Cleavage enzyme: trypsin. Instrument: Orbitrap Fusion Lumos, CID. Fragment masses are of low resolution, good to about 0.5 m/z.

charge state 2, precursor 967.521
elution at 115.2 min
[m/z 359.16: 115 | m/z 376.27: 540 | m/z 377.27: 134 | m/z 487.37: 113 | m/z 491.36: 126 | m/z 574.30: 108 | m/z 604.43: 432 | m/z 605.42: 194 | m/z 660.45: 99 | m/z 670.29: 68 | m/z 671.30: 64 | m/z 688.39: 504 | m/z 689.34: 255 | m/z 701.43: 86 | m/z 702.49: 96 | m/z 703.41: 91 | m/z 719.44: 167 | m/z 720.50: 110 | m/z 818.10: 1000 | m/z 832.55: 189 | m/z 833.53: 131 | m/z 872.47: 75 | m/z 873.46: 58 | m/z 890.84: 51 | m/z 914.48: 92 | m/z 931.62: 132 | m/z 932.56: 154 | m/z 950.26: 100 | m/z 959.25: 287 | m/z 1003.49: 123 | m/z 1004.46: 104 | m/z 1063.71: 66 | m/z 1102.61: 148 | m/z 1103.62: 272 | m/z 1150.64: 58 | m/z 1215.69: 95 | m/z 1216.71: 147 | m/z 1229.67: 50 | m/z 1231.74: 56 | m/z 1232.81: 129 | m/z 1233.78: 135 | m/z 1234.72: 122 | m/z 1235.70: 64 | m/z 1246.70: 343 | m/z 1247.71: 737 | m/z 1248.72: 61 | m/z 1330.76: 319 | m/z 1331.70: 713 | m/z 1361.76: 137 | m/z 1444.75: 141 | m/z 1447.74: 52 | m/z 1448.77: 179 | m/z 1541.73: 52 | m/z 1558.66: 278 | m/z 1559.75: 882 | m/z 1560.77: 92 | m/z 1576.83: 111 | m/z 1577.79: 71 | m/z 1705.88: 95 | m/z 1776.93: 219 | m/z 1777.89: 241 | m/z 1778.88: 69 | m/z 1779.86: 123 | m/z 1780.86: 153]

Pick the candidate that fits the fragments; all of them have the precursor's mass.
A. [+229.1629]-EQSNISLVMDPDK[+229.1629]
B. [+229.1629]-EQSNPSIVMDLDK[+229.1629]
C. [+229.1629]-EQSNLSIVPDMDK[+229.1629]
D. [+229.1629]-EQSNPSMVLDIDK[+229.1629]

(D)
Matching the b and y ions to the spectrum gives 11 for A, 14 for B, 9 for C and 18 for D.

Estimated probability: 99%
Assignments: 376.27: y1; 688.39: b4; 604.43: y3; 1246.70: y9; 1330.76: b10; 1558.66: b12; 689.34: b4 M+1; 605.42: y3 M+1; 832.55: y5; 719.44: y4; 1102.61: b8; 377.27: y1 M+1; 931.62: y6; 833.53: y5 M+1; 491.36: y2; 1003.49: b7; 359.16: b1; 487.37: b2; 574.30: b3; 660.45: a4; 702.49: y4-NH3; 1215.69: b9; 914.48: y6-NH3; 701.43: y4-H2O; 872.47: b6; 670.29: b4-H2O; 1447.74: y11; 1541.73: b12-NH3; 1229.67: y9-NH3